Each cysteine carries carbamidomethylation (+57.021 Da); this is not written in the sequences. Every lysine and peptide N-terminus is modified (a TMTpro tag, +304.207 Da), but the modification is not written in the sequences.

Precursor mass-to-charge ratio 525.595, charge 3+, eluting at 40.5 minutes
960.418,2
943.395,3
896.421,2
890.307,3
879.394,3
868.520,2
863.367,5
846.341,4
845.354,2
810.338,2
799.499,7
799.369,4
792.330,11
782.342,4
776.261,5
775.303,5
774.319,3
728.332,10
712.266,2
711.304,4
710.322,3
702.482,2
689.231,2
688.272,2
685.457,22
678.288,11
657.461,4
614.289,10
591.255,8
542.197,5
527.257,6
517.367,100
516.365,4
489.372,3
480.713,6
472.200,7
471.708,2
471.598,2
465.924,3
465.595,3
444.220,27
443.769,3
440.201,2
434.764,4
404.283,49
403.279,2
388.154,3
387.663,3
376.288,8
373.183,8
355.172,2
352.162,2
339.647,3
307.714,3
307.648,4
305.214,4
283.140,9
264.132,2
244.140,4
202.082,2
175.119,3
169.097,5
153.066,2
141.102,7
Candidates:
* VLPANSM[+15.9949]AES[+79.9663]R (confidence 0.90)
Share of listed intensity explained: 73%; Bond coverage: 7 of 10; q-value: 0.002; Source protein: Plasma membrane calcium-transporting ATPase 4 (ATP2B4, P23634); Taxon: Homo sapiens; Neutral mass: 1573.763 Da; Order taken from the database: P3-A4, A8-S10
Fragment matches:
141.102	int. PA-CO
169.097	int. PA
175.119	y1
202.082	int. NS
244.140	y2-H3PO4
283.140	int. PAN
305.214	cleaved tag
339.647	y6-H3PO4++
373.183	y3-H3PO4
376.288	a1
404.283	b1
444.220	y4-H3PO4
480.713	y9-H3PO4++
489.372	a2
517.367	b2
542.197	y4
591.255	y5-H3PO4
657.461	a4
678.288	y6-H3PO4
685.457	b4
689.231	y5
712.266	y6-CH4SO
776.261	y6
792.330	y7-H3PO4
799.499	b5
863.367	y8-H3PO4
868.520	b6-H2O
890.307	y7
960.418	y9-H3PO4

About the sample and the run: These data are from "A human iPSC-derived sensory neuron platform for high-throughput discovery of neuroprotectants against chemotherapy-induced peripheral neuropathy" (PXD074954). The sample was sourced from Homo sapiens. The enzyme used for digestion was trypsin. Spectra from Orbitrap Ascend, fragmentation method HCD.